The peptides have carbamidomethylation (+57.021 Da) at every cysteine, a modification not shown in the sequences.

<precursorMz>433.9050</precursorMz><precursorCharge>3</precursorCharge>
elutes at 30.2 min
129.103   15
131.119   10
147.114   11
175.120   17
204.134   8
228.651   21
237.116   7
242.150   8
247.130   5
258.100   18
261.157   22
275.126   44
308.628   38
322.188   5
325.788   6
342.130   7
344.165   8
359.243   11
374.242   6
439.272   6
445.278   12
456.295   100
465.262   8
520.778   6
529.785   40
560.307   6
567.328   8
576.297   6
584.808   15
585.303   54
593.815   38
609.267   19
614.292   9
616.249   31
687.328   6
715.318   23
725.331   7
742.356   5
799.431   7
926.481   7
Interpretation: IQENVRN[+0.9840]AIGGK
Assignment confidence: 0.95
Modifications: deamidation on N7; Molecular formula: C54H94N18O19; Bond coverage: 9 of 11; From protein: Inter-alpha-trypsin inhibitor heavy chain H3 (Itih3, Q61704); Stretches of unproven order: N4-R6
Marked peaks: [(129.103, "y1-H2O"), (147.114, "y1"), (204.134, "y2"), (242.150, "b2"), (261.157, "y3"), (374.242, "y4"), (445.278, "y5"), (465.262, "y9²⁺"), (520.778, "y10-H2O²⁺"), (529.785, "y10²⁺"), (560.307, "y6"), (584.808, "y11-H2O²⁺"), (585.303, "y11-NH3²⁺"), (593.815, "y11²⁺"), (926.481, "b8")]

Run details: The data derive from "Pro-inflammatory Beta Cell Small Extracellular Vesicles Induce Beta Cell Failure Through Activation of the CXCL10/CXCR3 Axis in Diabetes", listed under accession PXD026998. The sample was obtained from Mus musculus. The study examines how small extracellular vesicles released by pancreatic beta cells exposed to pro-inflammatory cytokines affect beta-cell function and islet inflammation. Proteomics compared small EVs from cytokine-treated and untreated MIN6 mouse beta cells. Sample conditions: strain: MIN6; material: small extracellular vesicles from beta cells. Proteins were cut into peptides with trypsin. Spectra were recorded on Orbitrap Fusion Lumos using HCD fragmentation.